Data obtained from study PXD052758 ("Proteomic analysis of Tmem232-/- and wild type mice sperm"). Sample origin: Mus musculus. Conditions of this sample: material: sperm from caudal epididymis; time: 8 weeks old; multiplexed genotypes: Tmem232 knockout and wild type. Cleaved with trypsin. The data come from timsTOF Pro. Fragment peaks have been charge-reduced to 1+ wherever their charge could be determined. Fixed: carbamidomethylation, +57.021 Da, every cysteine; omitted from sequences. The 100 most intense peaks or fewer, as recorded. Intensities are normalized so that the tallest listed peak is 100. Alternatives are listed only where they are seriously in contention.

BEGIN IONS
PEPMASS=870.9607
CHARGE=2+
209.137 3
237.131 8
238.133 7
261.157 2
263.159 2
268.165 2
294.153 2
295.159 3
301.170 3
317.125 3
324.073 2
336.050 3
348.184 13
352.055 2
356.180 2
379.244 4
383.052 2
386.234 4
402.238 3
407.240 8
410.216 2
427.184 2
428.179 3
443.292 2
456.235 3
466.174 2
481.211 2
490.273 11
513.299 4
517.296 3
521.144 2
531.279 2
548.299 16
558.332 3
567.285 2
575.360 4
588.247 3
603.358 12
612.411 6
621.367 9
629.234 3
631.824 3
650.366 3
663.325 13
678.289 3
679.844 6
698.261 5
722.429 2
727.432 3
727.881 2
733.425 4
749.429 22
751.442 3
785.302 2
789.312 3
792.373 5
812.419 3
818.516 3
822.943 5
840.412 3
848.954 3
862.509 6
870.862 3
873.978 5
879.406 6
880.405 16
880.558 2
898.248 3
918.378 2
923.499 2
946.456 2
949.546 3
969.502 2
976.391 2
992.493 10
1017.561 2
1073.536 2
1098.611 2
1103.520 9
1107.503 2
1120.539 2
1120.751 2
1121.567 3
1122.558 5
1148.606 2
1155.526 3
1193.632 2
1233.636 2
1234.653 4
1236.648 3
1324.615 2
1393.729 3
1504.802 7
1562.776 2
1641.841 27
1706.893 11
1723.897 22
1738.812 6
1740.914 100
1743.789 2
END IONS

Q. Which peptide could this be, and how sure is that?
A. VHGLTLQISEDSLSNK
How sure: 0.99

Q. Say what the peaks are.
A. a2 (209.14), b2 (237.13), y2 (261.16), b3 (294.15), y3 (348.18), a4 (379.24), b4 (407.24), b5-H2O (490.27), y5-NH3 (531.28), y5 (548.30), b6-H2O (603.36), b6 (621.37), b12-H2O(2+) (631.82), y6 (663.33), b7 (749.43), y7 (792.37), y15-H2O(2+) (812.42), b8 (862.51), y8 (879.41), b9 (949.55), y9 (992.49), y10-NH3 (1103.52), y10 (1120.54), b11 (1193.63), y11 (1233.64), b13 (1393.73), y14 (1504.80), y15 (1641.84), prec (1740.91)